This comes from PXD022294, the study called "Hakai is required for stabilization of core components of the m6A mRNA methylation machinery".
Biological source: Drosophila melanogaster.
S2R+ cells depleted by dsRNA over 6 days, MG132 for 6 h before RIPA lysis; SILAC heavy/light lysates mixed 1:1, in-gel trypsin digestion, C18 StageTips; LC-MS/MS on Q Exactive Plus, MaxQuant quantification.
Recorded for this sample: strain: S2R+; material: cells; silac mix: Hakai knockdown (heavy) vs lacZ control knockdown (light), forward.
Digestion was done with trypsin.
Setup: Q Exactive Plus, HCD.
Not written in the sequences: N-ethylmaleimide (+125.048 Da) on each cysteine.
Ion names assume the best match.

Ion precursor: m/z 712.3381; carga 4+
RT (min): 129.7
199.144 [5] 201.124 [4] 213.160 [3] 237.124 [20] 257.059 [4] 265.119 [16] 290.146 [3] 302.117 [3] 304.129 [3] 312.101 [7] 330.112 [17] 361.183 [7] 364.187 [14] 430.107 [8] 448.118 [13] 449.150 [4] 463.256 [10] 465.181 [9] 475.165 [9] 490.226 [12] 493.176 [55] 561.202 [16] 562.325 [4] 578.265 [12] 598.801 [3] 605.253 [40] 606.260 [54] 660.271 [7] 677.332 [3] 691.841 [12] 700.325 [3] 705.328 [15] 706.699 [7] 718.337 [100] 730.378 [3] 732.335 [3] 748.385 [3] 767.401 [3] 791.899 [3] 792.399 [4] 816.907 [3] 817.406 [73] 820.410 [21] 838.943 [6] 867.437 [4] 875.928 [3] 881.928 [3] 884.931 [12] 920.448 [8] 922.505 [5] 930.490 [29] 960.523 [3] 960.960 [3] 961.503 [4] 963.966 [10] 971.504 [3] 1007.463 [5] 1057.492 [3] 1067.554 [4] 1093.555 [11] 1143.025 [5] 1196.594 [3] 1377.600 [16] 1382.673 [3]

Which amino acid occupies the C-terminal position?
Lysine, symbol K.

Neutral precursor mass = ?
2845.323 Da, from (m/z − 1.00728) × 4.

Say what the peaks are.
237.124 is a2 | 265.119 is b2 | 364.187 is b3 | 463.256 is b4 | 562.325 is b5 | 598.801 is y10²⁺ | 691.841 is y11²⁺ | 730.378 is y6 | 748.385 is y12²⁺ | 791.899 is y13²⁺ | 792.399 is y13²⁺ 13C | 820.410 is y14²⁺ | 867.437 is y7 | 875.928 is y15-H2O²⁺ | 884.931 is y15²⁺ | 963.966 is y17²⁺ | 1007.463 is b10 | 1067.554 is y9 | 1143.025 is y21²⁺ | 1196.594 is y10 | 1382.673 is y11

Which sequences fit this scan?
1) TYVVVGDGESAEGSIWESLHFAGHYK[Label:13C(6)15N(2)], probability 0.90

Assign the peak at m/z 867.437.
m/z 867.437 represents y7, namely the last 7 residues (HFAGHYK), charge 1+.

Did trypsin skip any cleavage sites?
No, none.